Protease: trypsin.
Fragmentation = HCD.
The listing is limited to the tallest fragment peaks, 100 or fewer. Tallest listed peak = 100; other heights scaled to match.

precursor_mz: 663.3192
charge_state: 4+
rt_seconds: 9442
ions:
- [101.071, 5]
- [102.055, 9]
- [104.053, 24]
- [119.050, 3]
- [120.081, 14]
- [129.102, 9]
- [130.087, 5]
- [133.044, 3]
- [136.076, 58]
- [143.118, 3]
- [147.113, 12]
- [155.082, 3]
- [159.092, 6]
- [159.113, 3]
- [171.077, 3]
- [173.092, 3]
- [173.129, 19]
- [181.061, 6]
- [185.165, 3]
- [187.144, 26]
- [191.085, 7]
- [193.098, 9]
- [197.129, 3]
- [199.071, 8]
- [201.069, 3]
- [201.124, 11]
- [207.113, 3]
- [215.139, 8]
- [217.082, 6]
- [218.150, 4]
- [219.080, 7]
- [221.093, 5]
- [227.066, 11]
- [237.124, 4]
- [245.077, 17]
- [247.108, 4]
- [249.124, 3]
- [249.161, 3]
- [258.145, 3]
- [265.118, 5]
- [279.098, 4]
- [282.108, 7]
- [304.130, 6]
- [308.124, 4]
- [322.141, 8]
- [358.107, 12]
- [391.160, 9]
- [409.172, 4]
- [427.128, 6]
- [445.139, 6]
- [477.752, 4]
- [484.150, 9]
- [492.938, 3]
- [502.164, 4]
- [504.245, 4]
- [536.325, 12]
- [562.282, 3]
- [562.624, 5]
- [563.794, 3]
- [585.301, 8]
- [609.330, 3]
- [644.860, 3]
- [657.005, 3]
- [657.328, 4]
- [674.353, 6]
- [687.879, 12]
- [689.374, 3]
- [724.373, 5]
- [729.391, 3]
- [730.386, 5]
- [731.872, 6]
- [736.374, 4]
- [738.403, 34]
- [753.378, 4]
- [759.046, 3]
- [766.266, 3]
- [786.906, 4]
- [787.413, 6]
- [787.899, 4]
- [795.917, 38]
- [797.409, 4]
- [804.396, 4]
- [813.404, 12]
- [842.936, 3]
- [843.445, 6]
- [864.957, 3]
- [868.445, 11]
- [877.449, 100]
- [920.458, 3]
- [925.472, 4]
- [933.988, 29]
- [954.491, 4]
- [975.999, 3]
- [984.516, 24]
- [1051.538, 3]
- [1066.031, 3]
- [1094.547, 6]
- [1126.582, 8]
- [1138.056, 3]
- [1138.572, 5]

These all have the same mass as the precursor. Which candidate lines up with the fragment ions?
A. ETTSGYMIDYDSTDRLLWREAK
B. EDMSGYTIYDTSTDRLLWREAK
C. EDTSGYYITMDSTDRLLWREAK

Answer: B
In terms of matched b and y ions, the counts are 5 for A, 14 for B and 6 for C.

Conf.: 0.99
Identified fragments:
147.113 y1
218.150 y2
689.374 y5
536.325 y8^2
687.879 y11^2
738.403 y12^2
795.917 y13^2
877.449 y14^2
585.301 y14^3
933.988 y15^2
984.516 y16^2
1094.547 y18^2
759.046 y19^3
245.077 b2
129.102 y1-H2O
130.087 y1-NH3
201.124 y2-NH3
729.391 y12-H2O^2
786.906 y13-H2O^2
868.445 y14-H2O^2
925.472 y15-NH3^2
975.999 y16-NH3^2
227.066 b2-H2O
358.107 b3-H2O
445.139 b4-H2O
502.164 b5-H2O
766.266 b7-H2O
102.055 a1
217.082 a2
187.144 internal-TI-CO
191.085 internal-MS-CO
193.098 internal-GY-CO
197.129 internal-TI-H2O
201.069 internal-MS-H2O
215.139 internal-TI
219.080 internal-MS
221.093 internal-GY
237.124 internal-YT-CO
247.108 internal-YT-H2O
265.118 internal-YT
279.098 internal-YD
304.130 internal-GYT-H2O
308.124 internal-SGY
322.141 internal-GYT
409.172 internal-SGYT
104.053 immonium M
136.076 immonium Y
159.092 immonium W
787.413 y13-H2O^2 iso1